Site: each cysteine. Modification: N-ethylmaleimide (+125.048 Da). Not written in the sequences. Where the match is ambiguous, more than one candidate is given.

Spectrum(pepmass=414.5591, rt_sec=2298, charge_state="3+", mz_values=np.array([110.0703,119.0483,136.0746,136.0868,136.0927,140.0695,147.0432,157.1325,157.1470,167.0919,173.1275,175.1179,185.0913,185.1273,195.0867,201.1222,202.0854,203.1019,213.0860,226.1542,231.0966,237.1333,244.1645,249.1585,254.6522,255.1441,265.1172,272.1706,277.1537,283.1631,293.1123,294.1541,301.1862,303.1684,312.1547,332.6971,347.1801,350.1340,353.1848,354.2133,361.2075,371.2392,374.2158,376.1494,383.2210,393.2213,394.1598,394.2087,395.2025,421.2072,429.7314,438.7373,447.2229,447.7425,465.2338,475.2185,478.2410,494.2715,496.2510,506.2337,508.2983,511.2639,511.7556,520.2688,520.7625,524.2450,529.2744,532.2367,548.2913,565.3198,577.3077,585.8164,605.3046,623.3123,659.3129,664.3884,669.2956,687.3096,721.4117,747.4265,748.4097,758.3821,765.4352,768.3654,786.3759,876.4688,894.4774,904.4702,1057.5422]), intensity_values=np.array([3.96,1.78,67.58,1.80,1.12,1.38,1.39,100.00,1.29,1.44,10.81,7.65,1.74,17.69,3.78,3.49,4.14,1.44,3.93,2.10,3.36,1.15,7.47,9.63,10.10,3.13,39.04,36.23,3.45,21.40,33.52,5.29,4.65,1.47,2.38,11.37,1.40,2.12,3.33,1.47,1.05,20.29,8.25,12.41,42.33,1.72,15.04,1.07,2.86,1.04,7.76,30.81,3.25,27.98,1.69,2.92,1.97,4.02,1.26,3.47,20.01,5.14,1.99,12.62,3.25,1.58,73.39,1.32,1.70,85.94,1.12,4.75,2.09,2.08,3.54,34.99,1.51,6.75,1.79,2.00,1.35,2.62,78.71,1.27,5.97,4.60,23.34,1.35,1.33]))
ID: ALYETVGHVPR
Probability correct: 99%
Other candidates: none
Modifications: none
Explained intensity: 90%
Bonds covered: 10 of 10
Neutral mass: 1240.655 Da
Order not fixed by the main ion series: none
Ion assignments: 175.1179 (y1), 272.1706 (y2), 371.2392 (y3), 508.2983 (y4), 254.6522 (y4²⁺), 565.3198 (y5), 283.1631 (y5²⁺), 664.3884 (y6), 332.6971 (y6²⁺), 765.4352 (y7), 383.2210 (y7²⁺), 894.4774 (y8), 447.7425 (y8²⁺), 1057.5422 (y9), 529.2744 (y9²⁺), 353.1848 (y9³⁺), 585.8164 (y10²⁺), 185.1273 (b2), 255.1441 (y2-NH3), 354.2133 (y3-NH3), 548.2913 (y5-NH3), 747.4265 (y7-H2O), 748.4097 (y7-NH3), 374.2158 (y7-H2O²⁺), 876.4688 (y8-H2O), 438.7373 (y8-H2O²⁺), 520.2688 (y9-H2O²⁺), 520.7625 (y9-NH3²⁺), 577.3077 (y10-NH3²⁺), 157.1325 (a2), 167.0919 (int(GH-CO)), 173.1275 (int(TV-CO)), 195.0867 (int(GH)), 201.1222 (int(TV)), 203.1019 (int(ET-CO)), 213.0860 (int(ET-H2O)), 231.0966 (int(ET)), 237.1333 (int(HV)), 249.1585 (int(LY-CO)), 265.1172 (int(YE-CO)), 277.1537 (int(LY)), 293.1123 (int(YE)), 294.1541 (int(VGH)), 376.1494 (int(YET-H2O)), 393.2213 (int(VGHV)), 394.1598 (int(YET)), 395.2025 (int(TVGH)), 110.0703 (H immonium), 136.0746 (Y immonium)

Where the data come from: Species listed for the study: Yarrowia lipolytica and Rhodotorula toruloides. Experimental condition: strain: IFO0880; material: cells; method: label-free data-dependent acquisition, Orbitrap Fusion Lumos. The sample was digested using trypsin. Precursors were fragmented using HCD.